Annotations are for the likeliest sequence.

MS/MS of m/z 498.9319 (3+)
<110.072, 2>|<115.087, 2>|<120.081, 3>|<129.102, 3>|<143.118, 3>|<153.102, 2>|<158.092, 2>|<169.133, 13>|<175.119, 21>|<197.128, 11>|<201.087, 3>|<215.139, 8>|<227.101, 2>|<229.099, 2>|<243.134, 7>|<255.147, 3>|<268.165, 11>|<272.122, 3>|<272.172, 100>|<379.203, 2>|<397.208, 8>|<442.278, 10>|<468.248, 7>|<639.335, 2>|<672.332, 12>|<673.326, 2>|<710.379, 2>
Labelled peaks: 175.119 (y1); 272.172 (y2); 672.332 (y6); 243.134 (b2); 639.335 (b6); 710.379 (b7); 158.092 (y1-17); 255.147 (y2-17); 215.139 (a2); 169.133 (PV-28 internal); 197.128 (PV internal); 201.087 (AE internal); 227.101 (EP internal); 268.165 (PVA internal); 272.122 (AEA internal); 397.208 (EPVA internal); 468.248 (PVAEA internal)
Rank 1: IEPVAEALGDLDPR (strong)
Mods: none
Elemental formula: C65H107N17O23
Theoretical neutral mass: 1493.7726 Da
Backbone bonds with an ion: 6 of 13
Observed mass: 1493.774 Da

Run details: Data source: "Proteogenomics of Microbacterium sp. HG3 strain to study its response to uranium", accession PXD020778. The sample was obtained from Microbacterium sp. Sample conditions: strain: HG3. Proteins were subjected to digestion with trypsin. The measurements were made on Q Exactive HF.